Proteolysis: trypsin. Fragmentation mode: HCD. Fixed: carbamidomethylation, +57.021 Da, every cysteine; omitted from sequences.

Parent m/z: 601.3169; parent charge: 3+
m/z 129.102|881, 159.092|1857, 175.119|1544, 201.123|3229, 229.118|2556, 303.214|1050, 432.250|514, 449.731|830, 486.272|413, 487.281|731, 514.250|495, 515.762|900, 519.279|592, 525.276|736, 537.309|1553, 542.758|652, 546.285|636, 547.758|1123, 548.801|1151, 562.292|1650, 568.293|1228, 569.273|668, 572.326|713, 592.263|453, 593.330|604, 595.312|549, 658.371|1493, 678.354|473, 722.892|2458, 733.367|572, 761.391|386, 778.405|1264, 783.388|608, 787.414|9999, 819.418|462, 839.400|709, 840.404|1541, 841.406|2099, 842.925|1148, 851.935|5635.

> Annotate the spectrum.
m/z 175.119: y1 +R
m/z 546.285: y4 +EIE
m/z 537.309: y8^2
m/z 658.371: y10^2 +LE
m/z 722.892: y11^2 +E
m/z 787.414: y12^2 +E
m/z 525.276: y12^3
m/z 851.935: y13^2 +E
m/z 568.293: y13^3
m/z 229.118: b2 +VE
m/z 778.405: y12-H2O^2
m/z 842.925: y13-H2O^2
m/z 840.404: b7-NH3
m/z 201.123: a2
m/z 595.312: precursor-H2O^3

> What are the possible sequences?
VEEELEKRKDEIER
Probability correct: 0.99